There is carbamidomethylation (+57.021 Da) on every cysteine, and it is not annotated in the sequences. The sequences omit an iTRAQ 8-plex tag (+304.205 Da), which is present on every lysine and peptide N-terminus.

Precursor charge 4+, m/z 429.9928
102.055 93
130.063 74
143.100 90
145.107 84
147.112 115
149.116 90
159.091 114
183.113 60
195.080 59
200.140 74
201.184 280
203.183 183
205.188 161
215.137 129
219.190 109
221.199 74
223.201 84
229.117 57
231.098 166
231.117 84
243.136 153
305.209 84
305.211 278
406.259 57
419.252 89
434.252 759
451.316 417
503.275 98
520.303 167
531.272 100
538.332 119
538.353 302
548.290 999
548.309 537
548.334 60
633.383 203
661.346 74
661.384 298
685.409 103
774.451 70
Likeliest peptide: ENILEEFSK [confident, 99%]
Bond coverage: 7 of 8 | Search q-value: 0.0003 | From protein: RRM domain-containing protein (HNRNPR, A0ABI8A0B9) | Organism: Felis catus | Order not shown by the fragments: none
Ions assigned: 102.06 imm(E); 305.21 intact tag; 406.26 a1; 434.25 b1; 451.32 y1; 520.30 a2; 531.27 b2-NH3; 538.35 y2; 548.29 b2; 633.38 a3; 661.38 b3; 685.41 y3; 774.45 b4

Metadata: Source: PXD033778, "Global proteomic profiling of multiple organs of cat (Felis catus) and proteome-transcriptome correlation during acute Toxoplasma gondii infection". In terms of species, the sample is from Felis catus. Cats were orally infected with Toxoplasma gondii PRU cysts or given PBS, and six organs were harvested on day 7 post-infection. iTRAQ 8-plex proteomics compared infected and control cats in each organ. Conditions of this sample: time: 7 days post-infection. Digestion was done with trypsin. Instrument of acquisition: TripleTOF 5600.